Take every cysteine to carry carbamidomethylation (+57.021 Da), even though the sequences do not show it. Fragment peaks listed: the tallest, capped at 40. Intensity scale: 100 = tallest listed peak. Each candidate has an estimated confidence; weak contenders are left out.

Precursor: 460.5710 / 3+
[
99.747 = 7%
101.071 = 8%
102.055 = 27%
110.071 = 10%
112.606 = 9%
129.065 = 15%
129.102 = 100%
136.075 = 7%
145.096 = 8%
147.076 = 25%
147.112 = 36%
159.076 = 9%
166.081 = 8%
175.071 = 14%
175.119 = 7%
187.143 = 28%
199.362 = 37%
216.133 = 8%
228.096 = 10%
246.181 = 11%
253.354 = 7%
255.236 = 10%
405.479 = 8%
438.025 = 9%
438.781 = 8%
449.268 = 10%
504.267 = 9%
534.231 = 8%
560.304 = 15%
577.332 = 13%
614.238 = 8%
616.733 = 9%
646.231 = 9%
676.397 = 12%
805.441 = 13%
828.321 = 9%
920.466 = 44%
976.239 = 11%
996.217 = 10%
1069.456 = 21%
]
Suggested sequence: SSATLDEVQSSKK
Conf.: 0.99
PTMs: none | Precursor mass error: -2.0 ppm | Intensity explained: 53% | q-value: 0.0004 | Observed mass: 1378.691 Da | Order not fixed by the main ion series: A3-L5, S10-K12
Explained peaks: [(147.112, "y1+"), (449.268, "y4+"), (577.332, "y5+"), (676.397, "y6+"), (805.441, "y7+"), (920.466, "y8+"), (175.071, "b2+"), (129.102, "y1-H2O+"), (216.133, "y4-H2O++"), (560.304, "y5-NH3+"), (228.096, "b3-H2O+"), (147.076, "a2+"), (101.071, "Imm-Q"), (102.055, "Imm-E")]

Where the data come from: The sample originates from Schistosoma mansoni. Recorded for this sample: material: esophageal fragment of adult worm; time: adult, 45 days after mouse infection. The peptides result from digestion with trypsin. Measured on Q Exactive HF.